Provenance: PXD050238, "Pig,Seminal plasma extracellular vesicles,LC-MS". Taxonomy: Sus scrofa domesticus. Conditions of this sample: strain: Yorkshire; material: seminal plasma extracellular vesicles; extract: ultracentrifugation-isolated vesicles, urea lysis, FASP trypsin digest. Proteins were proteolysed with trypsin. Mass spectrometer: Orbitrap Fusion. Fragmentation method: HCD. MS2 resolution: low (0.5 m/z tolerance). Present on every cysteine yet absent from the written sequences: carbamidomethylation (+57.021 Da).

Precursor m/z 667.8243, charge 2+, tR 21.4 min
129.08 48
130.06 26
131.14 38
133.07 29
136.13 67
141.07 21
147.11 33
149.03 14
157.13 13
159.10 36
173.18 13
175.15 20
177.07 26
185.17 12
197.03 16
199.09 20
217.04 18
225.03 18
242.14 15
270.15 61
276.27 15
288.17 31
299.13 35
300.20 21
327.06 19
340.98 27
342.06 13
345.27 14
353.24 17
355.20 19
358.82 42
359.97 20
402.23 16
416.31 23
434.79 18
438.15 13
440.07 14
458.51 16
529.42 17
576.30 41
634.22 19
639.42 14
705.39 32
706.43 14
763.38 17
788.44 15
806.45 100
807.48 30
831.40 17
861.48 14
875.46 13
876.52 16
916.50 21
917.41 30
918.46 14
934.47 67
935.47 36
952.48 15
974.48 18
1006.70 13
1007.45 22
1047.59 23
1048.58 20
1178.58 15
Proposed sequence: ASELQTECAGLR
Match probability: 99%
Modified residues: only the fixed ones; Error: +3.3 ppm; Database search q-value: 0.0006; Order taken from the database: A1-S2, G10-L11
Ion assignments:
175.15: y1
345.27: y3
416.31: y4
576.30: y5
705.39: y6
353.24: y6²⁺
806.45: y7
934.47: y8
1047.59: y9
159.10: b2
529.42: b5
157.13: y1-H2O
788.44: y7-H2O
916.50: y8-H2O
141.07: b2-H2O
131.14: a2
270.15: b3-H2O or y2-H2O
288.17: b3 or y2
706.43: y6 M+1
807.48: y7 M+1
935.47: y8 M+1